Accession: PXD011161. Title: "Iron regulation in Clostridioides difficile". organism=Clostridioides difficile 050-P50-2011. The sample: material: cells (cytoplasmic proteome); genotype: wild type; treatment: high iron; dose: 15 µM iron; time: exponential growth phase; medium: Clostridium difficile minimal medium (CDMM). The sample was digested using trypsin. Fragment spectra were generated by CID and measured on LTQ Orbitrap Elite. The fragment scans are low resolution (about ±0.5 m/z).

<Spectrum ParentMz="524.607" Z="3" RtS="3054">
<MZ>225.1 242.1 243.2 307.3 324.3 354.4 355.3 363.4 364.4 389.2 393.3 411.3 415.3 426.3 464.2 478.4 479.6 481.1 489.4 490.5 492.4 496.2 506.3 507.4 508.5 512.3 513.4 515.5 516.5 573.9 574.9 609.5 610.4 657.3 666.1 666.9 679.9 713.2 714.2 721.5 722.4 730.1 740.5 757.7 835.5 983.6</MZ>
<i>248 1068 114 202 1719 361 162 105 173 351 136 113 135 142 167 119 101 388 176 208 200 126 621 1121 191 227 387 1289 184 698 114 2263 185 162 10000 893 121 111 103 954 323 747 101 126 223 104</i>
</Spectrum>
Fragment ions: {"b2-17": 225.1, "b2": 242.1, "y4": 512.3, "y10(2+)": 573.9, "y11(2+)": 609.5, "y12(2+)": 666.1, "y13(2+)": 730.1}
Matches:
1) LQIAYGGEDLEHVK | confident
Modifications: none
Calculated mass: 1570.7991 Da
Cleavages seen: 5 of 13
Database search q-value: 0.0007
From protein: Uncharacterized protein (BN1095_340104, A0A031WFX4)
Location: 116-129
Species: Clostridioides difficile
Observed mass: 1570.799 Da